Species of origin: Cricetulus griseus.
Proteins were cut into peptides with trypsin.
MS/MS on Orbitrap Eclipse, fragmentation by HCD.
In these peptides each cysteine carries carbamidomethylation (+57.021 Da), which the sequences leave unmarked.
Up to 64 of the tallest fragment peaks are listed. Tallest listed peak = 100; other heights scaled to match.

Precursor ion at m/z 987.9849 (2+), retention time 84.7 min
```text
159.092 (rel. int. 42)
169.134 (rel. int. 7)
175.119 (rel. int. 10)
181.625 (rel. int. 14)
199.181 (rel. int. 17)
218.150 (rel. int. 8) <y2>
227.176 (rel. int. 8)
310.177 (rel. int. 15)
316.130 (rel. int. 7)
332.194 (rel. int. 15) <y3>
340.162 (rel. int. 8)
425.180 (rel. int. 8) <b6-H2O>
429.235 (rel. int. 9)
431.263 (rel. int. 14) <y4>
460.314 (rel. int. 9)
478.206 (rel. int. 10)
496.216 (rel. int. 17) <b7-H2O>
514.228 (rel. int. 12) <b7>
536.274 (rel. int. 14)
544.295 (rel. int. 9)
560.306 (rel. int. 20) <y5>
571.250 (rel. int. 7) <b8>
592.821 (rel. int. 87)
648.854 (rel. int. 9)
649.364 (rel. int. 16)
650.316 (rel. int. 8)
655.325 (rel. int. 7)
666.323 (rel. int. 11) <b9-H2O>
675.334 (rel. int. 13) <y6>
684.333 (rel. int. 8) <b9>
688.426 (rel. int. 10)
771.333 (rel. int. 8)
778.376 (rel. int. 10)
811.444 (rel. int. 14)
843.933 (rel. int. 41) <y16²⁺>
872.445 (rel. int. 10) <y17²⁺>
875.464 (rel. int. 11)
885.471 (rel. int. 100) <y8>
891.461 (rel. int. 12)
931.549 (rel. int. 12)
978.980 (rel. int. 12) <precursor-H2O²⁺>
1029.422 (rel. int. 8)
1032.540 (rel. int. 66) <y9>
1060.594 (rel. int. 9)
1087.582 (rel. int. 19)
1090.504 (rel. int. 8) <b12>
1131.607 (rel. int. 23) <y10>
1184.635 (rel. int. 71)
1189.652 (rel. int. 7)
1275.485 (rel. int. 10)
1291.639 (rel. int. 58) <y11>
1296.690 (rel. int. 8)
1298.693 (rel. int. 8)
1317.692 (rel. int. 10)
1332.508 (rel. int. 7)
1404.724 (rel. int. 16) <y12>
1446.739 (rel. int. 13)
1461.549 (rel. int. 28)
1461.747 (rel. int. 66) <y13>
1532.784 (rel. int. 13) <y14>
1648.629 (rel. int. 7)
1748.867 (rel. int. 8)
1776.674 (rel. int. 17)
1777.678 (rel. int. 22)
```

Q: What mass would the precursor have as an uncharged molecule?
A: 1973.955 Da, where the mass equals 2 times (m/z − 1.00728).

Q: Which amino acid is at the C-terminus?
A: Residue: lysine (K).

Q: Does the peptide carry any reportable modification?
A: No, nothing to report.

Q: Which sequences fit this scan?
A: SSGGPGAGLCVFPLDEVNAK, 0.99
Probable co-eluting peptide: KPEDWDEEMDGEWEPPVIQNPEYK (3+), giving y2 (310.177), y4 (536.274), y5 (650.316), b6 (771.333), y6 (778.376), y7 (891.461), b8 (1029.422), y9 (1087.582), y10 (1184.635), b10 (1275.485), b11 (1332.508), b12 (1461.549), b14 (1776.674)